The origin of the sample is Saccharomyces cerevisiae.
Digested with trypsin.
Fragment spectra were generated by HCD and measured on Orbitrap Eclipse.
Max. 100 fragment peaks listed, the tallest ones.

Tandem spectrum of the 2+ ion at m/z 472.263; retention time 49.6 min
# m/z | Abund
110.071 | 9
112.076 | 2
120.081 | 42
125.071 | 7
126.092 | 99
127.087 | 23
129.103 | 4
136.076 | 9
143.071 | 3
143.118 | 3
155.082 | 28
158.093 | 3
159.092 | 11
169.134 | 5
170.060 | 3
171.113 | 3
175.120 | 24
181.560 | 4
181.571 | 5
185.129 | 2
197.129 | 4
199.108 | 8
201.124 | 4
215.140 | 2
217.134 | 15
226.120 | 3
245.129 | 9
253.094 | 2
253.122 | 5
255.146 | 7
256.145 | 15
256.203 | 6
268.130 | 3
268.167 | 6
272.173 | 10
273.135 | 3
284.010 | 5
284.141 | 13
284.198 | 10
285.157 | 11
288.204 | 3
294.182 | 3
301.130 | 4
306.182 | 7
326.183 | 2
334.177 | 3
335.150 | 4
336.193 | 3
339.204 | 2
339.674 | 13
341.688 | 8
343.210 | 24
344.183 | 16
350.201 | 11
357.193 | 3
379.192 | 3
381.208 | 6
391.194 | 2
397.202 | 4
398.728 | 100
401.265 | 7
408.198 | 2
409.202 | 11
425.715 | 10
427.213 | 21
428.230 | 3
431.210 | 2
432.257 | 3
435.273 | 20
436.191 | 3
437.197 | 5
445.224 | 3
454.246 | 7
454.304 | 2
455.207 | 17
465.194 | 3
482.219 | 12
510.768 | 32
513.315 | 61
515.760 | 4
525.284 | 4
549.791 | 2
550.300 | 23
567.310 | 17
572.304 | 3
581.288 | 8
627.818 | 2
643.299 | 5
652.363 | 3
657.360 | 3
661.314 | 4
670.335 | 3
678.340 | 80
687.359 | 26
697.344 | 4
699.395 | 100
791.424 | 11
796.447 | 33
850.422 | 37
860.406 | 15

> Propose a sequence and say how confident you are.
FPWK[Acetyl]APR
How sure: almost certain

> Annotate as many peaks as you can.
120.081 immonium F; 126.092 immonium K(ac)-17; 143.118 immonium K(ac); 158.093 y1-17; 159.092 immonium W; 175.120 y1; 217.134 a2; 245.129 b2; 255.146 y2-17; 272.173 y2; 326.183 y3-17; 339.204 K[Acetyl]AP internal; 341.688 y5-17^2; 343.210 y3; 350.201 y5^2; 398.728 y6^2; 428.230 WK[Acetyl]A internal; 431.210 b3; 454.246 PWK[Acetyl] internal; 513.315 y4; 525.284 PWK[Acetyl]A internal; 699.395 y5; 796.447 y6